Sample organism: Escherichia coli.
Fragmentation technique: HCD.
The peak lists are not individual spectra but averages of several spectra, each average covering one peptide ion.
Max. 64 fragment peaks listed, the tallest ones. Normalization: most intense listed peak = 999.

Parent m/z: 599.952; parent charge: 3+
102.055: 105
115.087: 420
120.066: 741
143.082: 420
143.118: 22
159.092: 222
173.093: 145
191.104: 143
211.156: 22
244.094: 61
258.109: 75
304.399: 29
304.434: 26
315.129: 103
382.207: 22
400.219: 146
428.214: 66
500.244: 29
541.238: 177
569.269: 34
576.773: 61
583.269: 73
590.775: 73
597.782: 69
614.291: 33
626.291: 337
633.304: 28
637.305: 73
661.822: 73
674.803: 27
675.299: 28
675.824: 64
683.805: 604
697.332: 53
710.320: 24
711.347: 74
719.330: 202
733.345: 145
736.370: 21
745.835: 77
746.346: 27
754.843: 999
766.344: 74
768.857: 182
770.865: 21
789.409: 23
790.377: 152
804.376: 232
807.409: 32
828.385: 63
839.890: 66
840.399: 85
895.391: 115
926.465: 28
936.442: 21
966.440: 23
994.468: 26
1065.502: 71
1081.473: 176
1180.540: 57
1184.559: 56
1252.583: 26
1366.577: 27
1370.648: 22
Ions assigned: 754.843: b13++, 120.066: y1, 143.082: b2, 115.087: a2, 804.376: b14++, 159.092: imm. W, 400.219: a5, 733.345: y12-H2O++, 173.093: y2-H2O, 191.104: y2, 102.055: y1-H2O, 315.129: b4, 840.399: b15++ isotope, 745.835: b13-H2O++, 258.109: b3, 583.269: b10++, 839.890: b15++, 428.214: b5, 828.385: y14++, 244.094: internal-ADG, 1184.559: y10, 697.332: b12++, 614.291: b6, 500.244: internal-RVED, 926.465: y8, 633.304: y6, 746.346: b13-NH3++, 789.409: y7, 1370.648: y11, 770.865: y13++
Candidate sequences:
1. AADGLWEEHRVEDVAT [secure, 99%]
Elemental formula: C77H116N22O28
Calculated monoisotopic mass: 1796.8329 Da
Bonds covered: 12 of 15
Source protein: NAD-dependent protein deacylase (cobB, P75960)
Residues: 62-77